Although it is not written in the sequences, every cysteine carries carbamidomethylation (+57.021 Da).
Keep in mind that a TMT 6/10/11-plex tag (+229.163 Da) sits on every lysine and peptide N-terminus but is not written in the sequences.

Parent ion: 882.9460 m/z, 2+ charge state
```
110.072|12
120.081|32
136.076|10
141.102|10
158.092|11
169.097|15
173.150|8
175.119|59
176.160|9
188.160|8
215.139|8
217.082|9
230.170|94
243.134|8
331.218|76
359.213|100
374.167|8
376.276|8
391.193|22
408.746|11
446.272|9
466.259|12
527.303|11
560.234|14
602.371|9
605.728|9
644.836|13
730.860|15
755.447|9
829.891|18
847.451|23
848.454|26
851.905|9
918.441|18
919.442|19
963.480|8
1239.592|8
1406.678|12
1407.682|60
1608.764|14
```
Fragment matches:
y1 +R 175.119
y3 +SE 391.193
y7 847.451
y12 1406.678
b1 +E 359.213
b3 +PA 527.303
b6 +FED 918.441
y1-NH3 158.092
y3-NH3 374.167
a1 331.218
int PA-CO 141.102
int PA 169.097
int IT 215.139
int ES 217.082
int LE 243.134
int PAFED 560.234
F immonium 120.081
intact tag 230.170
b6 isotope 919.442
Hits:
  EPAFEDITLESER, probability 0.90
PTMs: only the fixed ones; Formula: C74[13C]4H122N17[15N]O28; Theoretical neutral mass: 1763.8780 Da; Precursor error: -0.3 ppm; Matched intensity: 66%; Cleavages seen: 5 of 12; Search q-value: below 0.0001; From protein: Pre-mRNA-processing factor 40 homolog A (Prpf40a, Q9R1C7); Location: 773-785; Species: Mus musculus; Residues whose order the peaks leave open: P2-A3, F4-D6, I7-E10, S11-E12

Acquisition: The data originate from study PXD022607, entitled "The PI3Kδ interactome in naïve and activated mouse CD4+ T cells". In terms of species, the sample is from Mus musculus. Digestion protease: trypsin. Mass spectrometer Q Exactive Plus, fragmentation HCD.